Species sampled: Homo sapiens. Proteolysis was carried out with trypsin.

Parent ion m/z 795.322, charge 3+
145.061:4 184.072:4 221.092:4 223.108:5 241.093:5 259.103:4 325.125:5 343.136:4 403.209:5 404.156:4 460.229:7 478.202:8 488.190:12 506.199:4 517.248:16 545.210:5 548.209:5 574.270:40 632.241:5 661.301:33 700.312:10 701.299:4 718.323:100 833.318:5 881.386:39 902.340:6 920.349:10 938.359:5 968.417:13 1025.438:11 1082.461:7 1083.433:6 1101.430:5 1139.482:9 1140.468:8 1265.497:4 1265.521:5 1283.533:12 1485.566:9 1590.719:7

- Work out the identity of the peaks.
  403.209 y5; 460.229 y6 +G; 517.248 y7 +G; 574.270 y8 +G; 661.301 y9 +S; 718.323 y10 +G; 881.386 y11 +Y; 968.417 y12 +S; 1025.438 y13 +G; 1082.461 y14 +G; 1139.482 y15 +G; 1283.533 y17 +GS; 343.136 b6; 506.199 b7 +Y; 938.359 b13; 1101.430 b14 +Y; 700.312 y10-H2O; 701.299 y10-NH3; 1265.521 y17-H2O; 325.125 b6-H2O; 488.190 b7-H2O; 545.210 b8-H2O; 632.241 b9-H2O; 833.318 b12-H2O; 920.349 b13-H2O; 1485.566 b20-H2O; 478.202 a7; 145.061 internal GS; 221.092 internal GY; 259.103 internal GSGG

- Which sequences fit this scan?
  {"GGGGGGYGSGGSSYGSGGGSYGSGGGGGGGR": "confident"}

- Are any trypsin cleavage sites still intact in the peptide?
  None present.

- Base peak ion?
  m/z 718.323 represents y10, namely the last 10 residues (GSGGGGGGGR), charge 1+.